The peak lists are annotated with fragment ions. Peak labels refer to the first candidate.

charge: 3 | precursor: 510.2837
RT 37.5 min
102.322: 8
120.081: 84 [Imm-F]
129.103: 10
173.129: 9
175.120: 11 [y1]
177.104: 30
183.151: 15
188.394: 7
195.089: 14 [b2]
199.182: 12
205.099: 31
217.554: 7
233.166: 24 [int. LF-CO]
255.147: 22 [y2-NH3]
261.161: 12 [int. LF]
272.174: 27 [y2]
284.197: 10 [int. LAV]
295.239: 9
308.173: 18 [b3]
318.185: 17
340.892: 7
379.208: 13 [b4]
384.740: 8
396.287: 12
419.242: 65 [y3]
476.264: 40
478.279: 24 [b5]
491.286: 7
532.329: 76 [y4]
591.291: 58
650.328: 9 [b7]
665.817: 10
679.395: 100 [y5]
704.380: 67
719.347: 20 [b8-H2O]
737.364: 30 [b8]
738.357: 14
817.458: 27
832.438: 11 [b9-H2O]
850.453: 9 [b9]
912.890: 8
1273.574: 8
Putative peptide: GHLAVGDSLFLFPR (very high)
PTMs: none
Elemental formula: C72H109N19O18
Explained intensity: 58%
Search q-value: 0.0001
Protein: Lipooligosaccharide transport system ATP-binding protein (SAMN02745219_02049, A0A1M6HMP5)
Protein positions: 267-280
Precursor neutral mass: 1527.829 Da

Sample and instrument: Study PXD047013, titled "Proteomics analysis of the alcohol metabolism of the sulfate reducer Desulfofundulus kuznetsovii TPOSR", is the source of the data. The sample derives from Desulfofundulus sp. TPOSR. Experimental condition: strain: TPOSR (DSM 110707); genome: GCF_011393055.1; material: cells; treatment: lactate (20 mM) as electron donor; time: mid-exponential phase. Protease used: trypsin. The instrument was Orbitrap Exploris 480, and the fragmentation method was HCD.